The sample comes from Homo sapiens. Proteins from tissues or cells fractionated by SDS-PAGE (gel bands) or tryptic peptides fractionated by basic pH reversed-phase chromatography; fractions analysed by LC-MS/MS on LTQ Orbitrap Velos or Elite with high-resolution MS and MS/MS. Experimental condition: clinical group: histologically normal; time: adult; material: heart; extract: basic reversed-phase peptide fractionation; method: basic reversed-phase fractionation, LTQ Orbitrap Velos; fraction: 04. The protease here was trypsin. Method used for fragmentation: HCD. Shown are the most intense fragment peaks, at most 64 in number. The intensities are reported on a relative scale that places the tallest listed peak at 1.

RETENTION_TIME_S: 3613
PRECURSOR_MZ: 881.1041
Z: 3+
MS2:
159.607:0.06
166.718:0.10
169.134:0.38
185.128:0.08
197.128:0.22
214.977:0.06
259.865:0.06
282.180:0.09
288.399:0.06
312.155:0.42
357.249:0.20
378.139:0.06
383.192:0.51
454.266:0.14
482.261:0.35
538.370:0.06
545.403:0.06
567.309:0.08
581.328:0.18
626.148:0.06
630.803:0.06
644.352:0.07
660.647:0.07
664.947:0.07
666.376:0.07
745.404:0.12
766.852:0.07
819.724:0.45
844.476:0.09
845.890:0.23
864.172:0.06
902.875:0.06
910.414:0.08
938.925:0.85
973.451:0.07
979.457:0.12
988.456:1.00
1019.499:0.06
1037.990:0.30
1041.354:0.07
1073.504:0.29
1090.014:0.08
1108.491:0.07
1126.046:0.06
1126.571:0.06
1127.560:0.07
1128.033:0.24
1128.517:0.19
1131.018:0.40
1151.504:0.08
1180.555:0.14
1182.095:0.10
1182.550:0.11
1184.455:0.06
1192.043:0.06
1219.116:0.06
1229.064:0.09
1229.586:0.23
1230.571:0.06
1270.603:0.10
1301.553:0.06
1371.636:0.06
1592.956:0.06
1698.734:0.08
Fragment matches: internal-PV-CO = 169.134; b(2) = 185.128; internal-PV = 197.128; b(3) = 282.180; internal-PVD = 312.155; y(3) = 357.249; internal-APVD = 383.192; y(9)-H2O^2+ = 482.261; b(6) = 567.309; internal-PVDAVV = 581.328; y(6) = 644.352; b(7) = 666.376; y(7) = 745.404; y(13)^2+ = 766.852; y(23)^3+ = 819.724; y(8) = 844.476; y(15)^2+ = 845.890; y(16)^2+ = 910.414; y(17)^2+ = 938.925; y(18)-H2O^2+ = 979.457; y(18)^2+ = 988.456; y(19)^2+ = 1037.990; y(20)^2+ = 1073.504; y(21)^2+ = 1131.018; y(22)^2+ = 1180.555; b(23)-H2O^2+ = 1182.550; y(23)^2+ = 1229.064; y(11) = 1270.603
Ranking: {"LAPVDAVVGESADFEC[+57.0215]HVTGTQ[+0.9840]PIK": "99%"}
Mods: carbamidomethylation on C16 and deamidation on Q22 | Theoretical neutral mass: 2640.2741 Da | Precursor error: +6.2 ppm | Intensity explained: 71% | Taxon: Homo sapiens | Observed mass: 2640.290 Da | Residues the ladder does not order: L1-A2, S11-A12, D13-F14, E15-H17, G20-Q22, P23-K25